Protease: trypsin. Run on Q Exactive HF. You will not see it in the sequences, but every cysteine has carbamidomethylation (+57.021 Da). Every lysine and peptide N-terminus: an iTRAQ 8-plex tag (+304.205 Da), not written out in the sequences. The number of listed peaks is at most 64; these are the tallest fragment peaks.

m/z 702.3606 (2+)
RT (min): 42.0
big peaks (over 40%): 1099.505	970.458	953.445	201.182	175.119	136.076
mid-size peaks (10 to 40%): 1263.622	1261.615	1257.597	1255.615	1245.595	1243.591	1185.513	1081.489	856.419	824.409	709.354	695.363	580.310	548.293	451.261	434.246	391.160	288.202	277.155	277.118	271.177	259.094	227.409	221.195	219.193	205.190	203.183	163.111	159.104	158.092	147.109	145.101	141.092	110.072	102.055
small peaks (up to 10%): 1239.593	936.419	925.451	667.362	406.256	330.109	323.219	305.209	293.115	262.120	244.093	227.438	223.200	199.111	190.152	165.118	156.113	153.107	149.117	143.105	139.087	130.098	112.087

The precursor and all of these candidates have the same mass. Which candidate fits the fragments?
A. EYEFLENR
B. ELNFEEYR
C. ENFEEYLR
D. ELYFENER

C
Matched ions (b and y): 2 for A, 2 for B, 11 for C and 2 for D.

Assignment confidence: high, 99%
Fragment matches: 102.06 -> imm(E) | 112.09 -> imm(R-NH3) | 136.08 -> imm(Y) | 158.09 -> y1-NH3 | 175.12 -> y1 | 259.09 -> int(EE) | 262.12 -> int(NF) | 271.18 -> y2-NH3 | 277.12 -> int(FE) | 277.16 -> int(YL) | 288.20 -> y2 | 391.16 -> int(NFE) | 406.26 -> a1 | 434.25 -> y3-NH3 | 451.26 -> y3 | 548.29 -> b2 | 580.31 -> y4 | 667.36 -> a3 | 695.36 -> b3 | 709.35 -> y5 | 824.41 -> b4 | 856.42 -> y6 | 925.45 -> a5 | 936.42 -> b5-NH3 | 953.45 -> b5 | 970.46 -> y7 | 1099.51 -> b6-NH3